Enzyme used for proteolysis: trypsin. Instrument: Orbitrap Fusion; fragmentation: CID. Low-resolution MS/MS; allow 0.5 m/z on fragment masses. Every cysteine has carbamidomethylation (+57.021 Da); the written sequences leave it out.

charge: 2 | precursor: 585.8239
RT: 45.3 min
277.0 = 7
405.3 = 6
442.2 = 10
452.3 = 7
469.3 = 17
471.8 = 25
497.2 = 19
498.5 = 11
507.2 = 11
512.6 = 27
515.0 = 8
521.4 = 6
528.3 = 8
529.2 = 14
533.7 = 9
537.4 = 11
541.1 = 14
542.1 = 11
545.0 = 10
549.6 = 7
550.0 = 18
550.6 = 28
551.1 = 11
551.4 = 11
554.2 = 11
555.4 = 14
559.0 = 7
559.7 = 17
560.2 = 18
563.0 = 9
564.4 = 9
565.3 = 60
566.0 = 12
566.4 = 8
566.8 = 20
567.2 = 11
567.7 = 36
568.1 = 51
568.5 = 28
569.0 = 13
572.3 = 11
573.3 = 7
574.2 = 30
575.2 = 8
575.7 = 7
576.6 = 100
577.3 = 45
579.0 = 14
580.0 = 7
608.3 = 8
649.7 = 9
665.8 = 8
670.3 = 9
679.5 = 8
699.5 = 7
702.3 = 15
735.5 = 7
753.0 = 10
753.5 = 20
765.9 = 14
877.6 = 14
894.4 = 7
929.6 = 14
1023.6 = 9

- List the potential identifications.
  LKLNLPSQEE [firm, 99%]

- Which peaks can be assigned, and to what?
  y2 at 277.0, y3 at 405.3, b4-17 at 452.3, b4 at 469.3, b5-18 at 564.4, b5-17 at 565.3, y5-17 at 572.3, p-18^2 at 576.6, b6 at 679.5, y6 at 702.3, b8-17 at 877.6, b8 at 894.4, y8 at 929.6, b9 at 1023.6

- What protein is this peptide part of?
  Small ribosomal subunit protein mS78 (rPPR3a) (At1g55890, Q9LG23), residues 389 to 398.

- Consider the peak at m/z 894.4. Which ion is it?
  At m/z 894.4: b8, corresponding to the first 8 residues (LKLNLPSQ), charge 1+.